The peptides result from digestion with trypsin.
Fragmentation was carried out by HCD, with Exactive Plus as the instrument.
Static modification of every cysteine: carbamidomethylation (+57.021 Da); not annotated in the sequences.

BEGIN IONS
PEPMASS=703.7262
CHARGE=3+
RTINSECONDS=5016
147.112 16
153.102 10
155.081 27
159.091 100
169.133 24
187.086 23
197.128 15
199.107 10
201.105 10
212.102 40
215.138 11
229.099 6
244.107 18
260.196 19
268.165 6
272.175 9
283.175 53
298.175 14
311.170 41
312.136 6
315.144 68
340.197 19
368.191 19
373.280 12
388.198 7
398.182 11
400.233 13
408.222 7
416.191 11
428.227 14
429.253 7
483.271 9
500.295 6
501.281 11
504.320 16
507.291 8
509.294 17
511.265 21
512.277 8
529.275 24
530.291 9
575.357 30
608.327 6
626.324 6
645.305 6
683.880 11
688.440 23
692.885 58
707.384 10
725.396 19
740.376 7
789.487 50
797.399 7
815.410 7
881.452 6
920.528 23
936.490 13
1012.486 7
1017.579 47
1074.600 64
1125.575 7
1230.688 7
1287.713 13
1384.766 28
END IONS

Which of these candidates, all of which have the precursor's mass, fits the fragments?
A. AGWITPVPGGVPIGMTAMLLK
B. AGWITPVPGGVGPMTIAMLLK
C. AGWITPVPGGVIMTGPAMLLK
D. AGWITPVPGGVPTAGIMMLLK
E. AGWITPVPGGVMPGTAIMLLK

(B)

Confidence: 99%
Peaks accounted for: y(1) at 147.112, y(2) at 260.196, y(3) at 373.280, y(4) at 504.320, y(5) at 575.357, y(6) at 688.440, y(7) at 789.487, y(8) at 920.528, y(9) at 1017.579, y(9)^2+ at 509.294, y(10) at 1074.600, y(12) at 1230.688, y(13) at 1287.713, y(14) at 1384.766, y(14)^2+ at 692.885, b(3) at 315.144, b(4) at 428.227, b(5) at 529.275, b(6) at 626.324, b(7) at 725.396, b(10) at 936.490, y(14)-H2O^2+ at 683.880, b(5)-H2O at 511.265, b(7)-H2O at 707.384, a(4) at 400.233, a(5) at 501.281, internal PG at 155.081, internal PV-CO at 169.133, internal PV at 197.128, internal TP at 199.107, internal PM-CO at 201.105, internal PGG at 212.102, internal IT at 215.138, internal PM at 229.099, internal GW at 244.107, internal TPV at 298.175, internal VPGG at 311.170, internal PGGVG at 368.191, internal PVPGG at 408.222, internal IAML at 429.253, internal PVPGGV at 507.291, internal PMTIAM at 645.305, Imm-W at 159.091